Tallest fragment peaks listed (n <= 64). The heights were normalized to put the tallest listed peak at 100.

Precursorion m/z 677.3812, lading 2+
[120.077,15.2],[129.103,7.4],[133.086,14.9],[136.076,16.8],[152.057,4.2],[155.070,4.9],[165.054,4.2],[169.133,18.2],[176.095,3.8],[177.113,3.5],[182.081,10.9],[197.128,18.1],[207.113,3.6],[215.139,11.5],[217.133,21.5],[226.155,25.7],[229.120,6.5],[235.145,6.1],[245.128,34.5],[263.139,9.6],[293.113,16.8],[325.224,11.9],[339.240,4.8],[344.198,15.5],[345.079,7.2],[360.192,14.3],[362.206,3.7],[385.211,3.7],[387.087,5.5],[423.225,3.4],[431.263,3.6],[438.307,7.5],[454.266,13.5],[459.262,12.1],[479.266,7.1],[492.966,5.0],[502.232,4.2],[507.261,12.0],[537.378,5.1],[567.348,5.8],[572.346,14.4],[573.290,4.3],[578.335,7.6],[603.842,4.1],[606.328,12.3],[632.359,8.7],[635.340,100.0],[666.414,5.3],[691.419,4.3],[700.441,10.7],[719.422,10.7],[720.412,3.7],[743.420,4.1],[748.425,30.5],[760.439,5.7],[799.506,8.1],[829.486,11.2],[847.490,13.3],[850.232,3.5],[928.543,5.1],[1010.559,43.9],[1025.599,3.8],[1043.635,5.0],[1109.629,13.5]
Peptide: FPVYVLPKVEY
Reliability: 99%
Modifications: none | Monoisotopic mass: 1352.7380 Da | Share of listed intensity explained: 76% | Bond coverage: 8 of 10 | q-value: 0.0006 | Precursor neutral mass: 1352.748 Da
Assignments:
ion	m/z
imm Y	136.076
internal PV-CO	169.133
y1	182.081
internal PV	197.128
a2	217.133
internal PK	226.155
internal VE	229.120
internal VY-CO	235.145
b2	245.128
internal VY	263.139
y2-H2O	293.113
internal PKV	325.224
internal LPK	339.240
b3	344.198
internal PVY	360.192
internal VYV	362.206
internal VLPK	438.307
internal PKVE	454.266
internal PVYV	459.262
a4	479.266
b4	507.261
internal PVYVL	572.346
a5	578.335
y10^2	603.842
b5	606.328
y5	635.340
a6	691.419
b6	719.422
y6	748.425
y7-H2O	829.486
y7	847.490
y8	1010.559
b9	1043.635
y9	1109.629

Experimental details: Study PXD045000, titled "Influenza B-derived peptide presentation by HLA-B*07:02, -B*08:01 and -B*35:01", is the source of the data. The sample analysed here came from Homo sapiens. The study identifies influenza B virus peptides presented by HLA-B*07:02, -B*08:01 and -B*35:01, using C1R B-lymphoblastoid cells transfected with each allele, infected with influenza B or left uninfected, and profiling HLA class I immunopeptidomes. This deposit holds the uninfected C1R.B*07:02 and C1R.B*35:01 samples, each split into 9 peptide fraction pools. Sample conditions: strain: C1R.B*35:01; material: B-lymphoblastoid cells; genotype: transfected with HLA-B*35:01; treatment: uninfected; extract: HLA class I peptides immunopurified with W6/32 antibody; fraction: pool 3. No protease step here; the peptides were measured undigested. The measurements were made on Q Exactive.